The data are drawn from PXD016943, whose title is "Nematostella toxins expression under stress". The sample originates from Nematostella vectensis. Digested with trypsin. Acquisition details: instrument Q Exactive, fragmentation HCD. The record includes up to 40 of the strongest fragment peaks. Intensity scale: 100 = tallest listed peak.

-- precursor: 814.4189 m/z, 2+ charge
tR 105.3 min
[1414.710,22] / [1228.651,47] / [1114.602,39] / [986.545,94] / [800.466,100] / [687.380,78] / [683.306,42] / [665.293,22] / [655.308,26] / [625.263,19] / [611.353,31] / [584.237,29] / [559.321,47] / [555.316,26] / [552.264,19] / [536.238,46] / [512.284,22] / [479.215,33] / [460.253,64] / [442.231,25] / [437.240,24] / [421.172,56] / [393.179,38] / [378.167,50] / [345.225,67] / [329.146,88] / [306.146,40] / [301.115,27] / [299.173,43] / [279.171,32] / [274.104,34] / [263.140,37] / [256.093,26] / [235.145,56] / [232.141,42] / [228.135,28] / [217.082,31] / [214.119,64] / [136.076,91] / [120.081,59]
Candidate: VNDANQWLQVDLGR (99%)
Error: +7.3 ppm; Protein: F5/8 type C domain-containing protein (NEMVEDRAFT_v1g124247, A7SMY0); Protein positions: 47-60; Order not fixed by the main ion series: V1-N2, G13-R14
Peak labels: b(2) = 214.119, internal-QV = 228.135, y(2) = 232.141, internal-NDA = 301.115, b(3) = 329.146, y(3) = 345.225, y(4) = 460.253, y(5) = 559.321, b(6)-NH3 = 625.263, y(6) = 687.380, y(7) = 800.466, y(8) = 986.545, y(9) = 1114.602, y(10) = 1228.651, y(12) = 1414.710